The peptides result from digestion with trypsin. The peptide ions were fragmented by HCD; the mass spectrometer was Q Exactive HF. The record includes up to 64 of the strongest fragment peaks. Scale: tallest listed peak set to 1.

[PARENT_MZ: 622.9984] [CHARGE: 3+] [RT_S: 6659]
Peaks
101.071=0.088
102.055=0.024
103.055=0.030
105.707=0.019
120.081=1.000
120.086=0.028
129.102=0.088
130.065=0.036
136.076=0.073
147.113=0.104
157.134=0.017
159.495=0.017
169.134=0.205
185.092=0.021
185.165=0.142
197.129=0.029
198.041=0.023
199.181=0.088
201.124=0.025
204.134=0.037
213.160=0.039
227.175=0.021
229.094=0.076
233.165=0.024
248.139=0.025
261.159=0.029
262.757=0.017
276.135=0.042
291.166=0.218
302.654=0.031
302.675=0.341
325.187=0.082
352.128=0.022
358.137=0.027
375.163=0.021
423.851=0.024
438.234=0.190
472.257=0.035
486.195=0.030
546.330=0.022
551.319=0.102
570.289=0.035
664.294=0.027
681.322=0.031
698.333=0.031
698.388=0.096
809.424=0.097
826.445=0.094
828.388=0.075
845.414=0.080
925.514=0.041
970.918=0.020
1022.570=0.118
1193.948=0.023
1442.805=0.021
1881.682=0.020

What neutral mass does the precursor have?
Neutral mass: 1865.973 Da; formula: (m/z − 1.00728) × 3.

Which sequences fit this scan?
IVNNEQFPVQFIFSGK, near certain, 99%

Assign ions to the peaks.
120.081 (Imm-F); 291.166 (y3+); 169.134 (int(PV-CO)); 438.234 (y4+); 185.165 (a2+); 1022.570 (y9+); 147.113 (y1+); 551.319 (y5+); 809.424 (y7-NH3+); 698.388 (y6+); 826.445 (y7+); 101.071 (Imm-Q); 129.102 (y1-H2O+); 325.187 (int(PVQ)); 845.414 (b7+); 229.094 (int(NN)); 828.388 (b7-NH3+); 276.135 (int(QF)); 925.514 (y8+); 213.160 (b2+); 204.134 (y2+); 570.289 (b5+); 472.257 (int(QFPV)); 681.322 (b6-NH3+); 486.195 (int(NNEQ)); 197.129 (int(PV)); 261.159 (int(FI)); 358.137 (int(NNE)); 248.139 (int(QF-CO)); 102.055 (Imm-E); 233.165 (int(FI-CO))

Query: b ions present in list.
b2, b5 and b7.